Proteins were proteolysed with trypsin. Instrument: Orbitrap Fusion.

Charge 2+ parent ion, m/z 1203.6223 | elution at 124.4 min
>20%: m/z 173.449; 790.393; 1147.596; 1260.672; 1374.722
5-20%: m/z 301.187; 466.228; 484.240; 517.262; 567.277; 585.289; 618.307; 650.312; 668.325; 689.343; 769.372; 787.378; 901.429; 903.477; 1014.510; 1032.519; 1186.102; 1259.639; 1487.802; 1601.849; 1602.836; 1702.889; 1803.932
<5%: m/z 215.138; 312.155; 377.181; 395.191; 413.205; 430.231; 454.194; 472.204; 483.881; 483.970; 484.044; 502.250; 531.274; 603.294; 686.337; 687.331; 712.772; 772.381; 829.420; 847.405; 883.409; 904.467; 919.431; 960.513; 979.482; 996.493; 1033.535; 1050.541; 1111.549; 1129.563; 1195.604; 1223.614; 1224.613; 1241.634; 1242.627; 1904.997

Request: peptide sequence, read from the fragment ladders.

Precursor m/z 1203.6223 at 2+ works out to 2405.230 Da neutral mass.

Reading from the C-terminal end, the y series starts at water plus a proton (19.018):
y ion 301.187: +282.169 = an open gap
y ion 430.231: +129.044 = E
y ion 517.262: +87.031 = S
y ion 618.307: +101.045 = T
y ion 689.343: +71.036 = A
y ion 790.393: +101.050 = T
y ion 903.477: +113.084 = L/I
y ion 1050.541: +147.064 = F
y ion 1147.596: +97.055 = P
y ion 1260.672: +113.076 = L/I
y ion 1374.722: +114.050 = N
y ion 1487.802: +113.080 = L/I
y ion 1601.849: +114.047 = N
y ion 1702.889: +101.040 = T
y ion 1803.932: +101.043 = T
y ion 1904.997: +101.065 = T
Mass difference, last y ion to MH+: 501.24 = an open gap

Reading the b ions from the N-terminus, with a proton (1.007) as the start:
b ion 502.250: +501.243 = an open gap
b ion 603.294: +101.044 = T
b ion 919.431: +316.137 = an open gap
b ion 1032.519: +113.088 = L/I
b ion 1259.639: +227.120 = a gap that could be A + R, or L/I + N, or Q + V

Sequence with mass gaps: {501.243}TTTNLNLPFLTATSE{282.169}. Any L could be I.

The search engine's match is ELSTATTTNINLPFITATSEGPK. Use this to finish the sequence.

501.243: ELSTA, 501.243 by calculation
282.169: GPK, 282.169 by calculation
Total: 2405.233 Da calculated, 2405.230 Da from the precursor.

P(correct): 99%
Ions assigned:
215.138	a2
301.187	y3
312.155	b3-H2O
413.205	b4-H2O
430.231	y4
484.240	b5-H2O
502.250	b5
517.262	y5
585.289	b6-H2O
603.294	b6
618.307	y6
686.337	b7-H2O
689.343	y7
772.381	y8-H2O
787.378	b8-H2O
790.393	y8
901.429	b9-H2O
903.477	y9
919.431	b9
1014.510	b10-H2O
1032.519	b10
1033.535	y10-NH3
1050.541	y10
1147.596	y11
1241.634	b12-H2O
1242.627	b12-NH3
1259.639	b12
1260.672	y12
1374.722	y13
1487.802	y14
1601.849	y15
1702.889	y16
1803.932	y17
1904.997	y18